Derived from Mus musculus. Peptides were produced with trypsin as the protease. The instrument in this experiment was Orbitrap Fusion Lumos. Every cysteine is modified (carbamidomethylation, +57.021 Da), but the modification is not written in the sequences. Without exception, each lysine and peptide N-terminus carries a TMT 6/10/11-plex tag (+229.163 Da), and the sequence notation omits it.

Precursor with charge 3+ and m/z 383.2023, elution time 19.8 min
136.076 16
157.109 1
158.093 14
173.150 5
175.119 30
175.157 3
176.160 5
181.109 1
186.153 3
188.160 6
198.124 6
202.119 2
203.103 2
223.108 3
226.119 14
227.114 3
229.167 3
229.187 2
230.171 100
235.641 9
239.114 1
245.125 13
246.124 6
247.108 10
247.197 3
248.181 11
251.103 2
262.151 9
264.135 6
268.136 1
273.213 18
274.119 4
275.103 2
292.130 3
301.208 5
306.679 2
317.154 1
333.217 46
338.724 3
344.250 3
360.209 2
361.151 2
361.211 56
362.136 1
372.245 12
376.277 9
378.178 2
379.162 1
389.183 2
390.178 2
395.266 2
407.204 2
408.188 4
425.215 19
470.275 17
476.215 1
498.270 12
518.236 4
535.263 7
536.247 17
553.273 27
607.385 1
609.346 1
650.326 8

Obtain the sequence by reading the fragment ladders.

In neutral form, the 3+ precursor at m/z 383.2023 has a mass of 1146.585 Da.

y ladder (C-terminus first), start = water + proton (19.018):
y1 175.119: +156.101 = R
y2 262.151: +87.032 = S
y3 425.215: +163.064 = Y
y4 553.273: +128.058 = Q
y5 650.326: +97.053 = P
Gap between the last y ion and the whole peptide (MH+): 497.27 = a mass that would fit H + M, after taking off the terminal +229.16

Reading from the N-terminal end, the b series starts at a proton (1.007):
b1 361.211: +360.204 = M with the terminal +229.16
b2 498.270: +137.059 = H

The matched peptide is MHPQYSR, calculated mass 1146.581 Da.

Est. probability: 0.99
Ions assigned:
175.119: y1 +R
262.151: y2 +S
425.215: y3 +Y
553.273: y4 +Q
650.326: y5 +P
361.211: b1 +M
498.270: b2 +H
157.109: y1-H2O
158.093: y1-NH3
245.125: y2-NH3
407.204: y3-H2O
408.188: y3-NH3
535.263: y4-H2O
536.247: y4-NH3
268.136: y4-H2O^2
317.154: y5-NH3^2
333.217: a1
470.275: a2
198.124: int. PQ-CO
223.108: int. YS-CO
226.119: int. PQ
251.103: int. YS
264.135: int. QY-CO
292.130: int. QY
361.151: int. QYS-H2O
379.162: int. QYS
389.183: int. PQY
476.215: int. PQYS
136.076: Imm-Y
230.171: tag ion